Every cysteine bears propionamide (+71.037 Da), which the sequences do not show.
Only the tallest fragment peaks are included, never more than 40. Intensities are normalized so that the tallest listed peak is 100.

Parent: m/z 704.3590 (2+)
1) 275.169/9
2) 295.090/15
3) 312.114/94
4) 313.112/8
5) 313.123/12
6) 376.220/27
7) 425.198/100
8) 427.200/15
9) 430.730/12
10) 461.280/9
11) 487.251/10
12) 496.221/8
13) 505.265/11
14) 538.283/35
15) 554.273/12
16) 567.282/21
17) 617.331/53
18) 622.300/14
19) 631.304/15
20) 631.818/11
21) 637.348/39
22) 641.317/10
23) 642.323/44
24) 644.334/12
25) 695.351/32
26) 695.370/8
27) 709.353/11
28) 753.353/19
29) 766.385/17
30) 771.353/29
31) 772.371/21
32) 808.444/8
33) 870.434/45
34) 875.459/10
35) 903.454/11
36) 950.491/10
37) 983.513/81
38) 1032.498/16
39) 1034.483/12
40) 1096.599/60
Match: CHLLVEHETQK (secure, 99%)
Monoisotopic mass: 1406.6976 Da | Error: +4.1 ppm | Explained intensity: 82% | Cleavages seen: 10 of 10 | Precursor neutral mass: 1406.703 Da
Fragment annotation:
- 425.20: b3
- 312.11: b2
- 983.51: y8
- 1096.60: y9
- 617.33: y10^2+
- 870.43: y7
- 642.32: y5
- 637.35: b5
- 538.28: b4
- 695.35: parent-H2O^2+
- 771.35: y6
- 376.22: y3
- 567.28: b9^2+
- 753.35: y6-H2O
- 766.39: b6
- 1032.50: b8
- 631.30: b10^2+
- 427.20: y7-NH3^2+
- 622.30: b10-H2O^2+
- 903.45: b7
- 505.27: y4
- 875.46: a7
- 487.25: y4-H2O
- 275.17: y2

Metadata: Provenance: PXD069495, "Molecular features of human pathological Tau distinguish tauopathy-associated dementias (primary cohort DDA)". The sample was prepared from Homo sapiens. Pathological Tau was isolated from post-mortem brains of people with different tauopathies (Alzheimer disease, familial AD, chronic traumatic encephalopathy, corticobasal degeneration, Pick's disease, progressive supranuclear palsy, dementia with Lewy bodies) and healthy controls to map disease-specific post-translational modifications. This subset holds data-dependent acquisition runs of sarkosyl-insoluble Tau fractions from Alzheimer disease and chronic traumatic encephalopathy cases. Peptides were generated by digestion with trypsin. Data acquired on timsTOF Pro.